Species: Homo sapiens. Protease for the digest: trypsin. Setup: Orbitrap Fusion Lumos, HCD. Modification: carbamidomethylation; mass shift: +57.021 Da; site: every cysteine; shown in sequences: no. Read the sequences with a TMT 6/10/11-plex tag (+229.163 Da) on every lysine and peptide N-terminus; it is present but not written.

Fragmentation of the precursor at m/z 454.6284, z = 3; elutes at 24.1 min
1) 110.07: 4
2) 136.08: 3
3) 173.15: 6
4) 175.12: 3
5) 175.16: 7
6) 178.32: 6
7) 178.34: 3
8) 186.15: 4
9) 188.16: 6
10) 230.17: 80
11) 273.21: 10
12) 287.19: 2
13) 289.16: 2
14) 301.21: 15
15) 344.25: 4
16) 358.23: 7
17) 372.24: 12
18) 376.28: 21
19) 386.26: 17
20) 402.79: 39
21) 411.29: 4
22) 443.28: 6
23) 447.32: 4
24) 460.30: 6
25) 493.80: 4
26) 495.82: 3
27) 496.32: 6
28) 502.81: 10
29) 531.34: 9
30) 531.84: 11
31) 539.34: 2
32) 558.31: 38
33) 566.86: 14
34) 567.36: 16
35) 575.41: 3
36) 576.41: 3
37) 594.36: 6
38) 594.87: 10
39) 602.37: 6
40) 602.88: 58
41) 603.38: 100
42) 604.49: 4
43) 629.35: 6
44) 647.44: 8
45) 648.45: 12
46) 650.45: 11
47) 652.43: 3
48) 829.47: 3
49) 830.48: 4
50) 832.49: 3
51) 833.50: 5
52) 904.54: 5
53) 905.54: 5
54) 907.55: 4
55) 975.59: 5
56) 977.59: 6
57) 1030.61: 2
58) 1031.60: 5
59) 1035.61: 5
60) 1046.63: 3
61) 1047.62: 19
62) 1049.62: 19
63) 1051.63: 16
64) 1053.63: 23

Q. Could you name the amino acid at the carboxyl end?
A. Lysine [K].

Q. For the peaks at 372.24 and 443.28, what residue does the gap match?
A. The peaks are 71.04 apart, matching alanine (A) with residue mass 71.04.

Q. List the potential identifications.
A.
  AAADAKK	very strong, 99%

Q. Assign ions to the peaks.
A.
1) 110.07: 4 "?"
2) 136.08: 3 "?"
3) 173.15: 6 "?"
4) 175.12: 3 "?"
5) 175.16: 7 "?"
6) 178.32: 6 "?"
7) 178.34: 3 "?"
8) 186.15: 4 "?"
9) 188.16: 6 "?"
10) 230.17: 80 "whole tag"
11) 273.21: 10 "a1+"
12) 287.19: 2 "?"
13) 289.16: 2 "?"
14) 301.21: 15 "b1+"
15) 344.25: 4 "a2+"
16) 358.23: 7 "?"
17) 372.24: 12 "b2+"
18) 376.28: 21 "y1+"
19) 386.26: 17 "?"
20) 402.79: 39 "y3++"
21) 411.29: 4 "?"
22) 443.28: 6 "b3+"
23) 447.32: 4 "?"
24) 460.30: 6 "y4++"
25) 493.80: 4 "b6++"
26) 495.82: 3 "y5++"
27) 496.32: 6 "?"
28) 502.81: 10 "?"
29) 531.34: 9 "y6++"
30) 531.84: 11 "y6++ 13C"
31) 539.34: 2 "?"
32) 558.31: 38 "b4+"
33) 566.86: 14 "?"
34) 567.36: 16 "?"
35) 575.41: 3 "?"
36) 576.41: 3 "?"
37) 594.36: 6 "?"
38) 594.87: 10 "?"
39) 602.37: 6 "?"
40) 602.88: 58 "?"
41) 603.38: 100 "?"
42) 604.49: 4 "?"
43) 629.35: 6 "b5+"
44) 647.44: 8 "?"
45) 648.45: 12 "?"
46) 650.45: 11 "?"
47) 652.43: 3 "?"
48) 829.47: 3 "?"
49) 830.48: 4 "?"
50) 832.49: 3 "?"
51) 833.50: 5 "?"
52) 904.54: 5 "?"
53) 905.54: 5 "?"
54) 907.55: 4 "?"
55) 975.59: 5 "?"
56) 977.59: 6 "?"
57) 1030.61: 2 "?"
58) 1031.60: 5 "?"
59) 1035.61: 5 "?"
60) 1046.63: 3 "?"
61) 1047.62: 19 "?"
62) 1049.62: 19 "?"
63) 1051.63: 16 "?"
64) 1053.63: 23 "?"

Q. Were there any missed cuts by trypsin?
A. Missed after K6; count 1.

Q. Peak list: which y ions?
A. y1, y3, y4, y5 and y6.